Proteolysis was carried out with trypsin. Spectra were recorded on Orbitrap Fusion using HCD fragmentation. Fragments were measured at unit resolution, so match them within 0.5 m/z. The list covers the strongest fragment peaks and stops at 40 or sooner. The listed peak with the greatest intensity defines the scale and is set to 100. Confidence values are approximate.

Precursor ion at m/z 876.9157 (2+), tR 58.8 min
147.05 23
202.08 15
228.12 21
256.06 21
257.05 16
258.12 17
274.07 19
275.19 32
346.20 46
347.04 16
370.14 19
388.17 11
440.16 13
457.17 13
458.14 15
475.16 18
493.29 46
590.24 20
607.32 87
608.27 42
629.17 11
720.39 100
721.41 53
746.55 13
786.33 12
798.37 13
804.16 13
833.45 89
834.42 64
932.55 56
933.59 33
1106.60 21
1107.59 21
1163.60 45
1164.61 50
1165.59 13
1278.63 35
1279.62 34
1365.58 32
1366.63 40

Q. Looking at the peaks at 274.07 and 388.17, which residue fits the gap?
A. Gap 114.10: asparagine (N), residue mass 114.04.

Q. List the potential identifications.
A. {"DGTNSDGC[Propionamide]VILNFAQK": "90%"}

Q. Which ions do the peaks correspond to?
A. 147.05 y1+, 275.19 y2+, 346.20 y3+, 493.29 y4+, 607.32 y5+, 720.39 y6+, 833.45 y7+, 932.55 y8+, 1106.60 y9+, 1163.60 y10+, 1278.63 y11+, 1365.58 y12+, 274.07 b3+, 388.17 b4+, 475.16 b5+, 590.24 b6+, 258.12 y2-NH3+, 256.06 b3-H2O+, 370.14 b4-H2O+, 457.17 b5-H2O+, 458.14 b5-NH3+, 629.17 b7-H2O+, 804.16 b8-NH3+, 608.27 y5+ isotope, 721.41 y6+ isotope, 933.59 y8+ isotope, 1279.62 y11+ isotope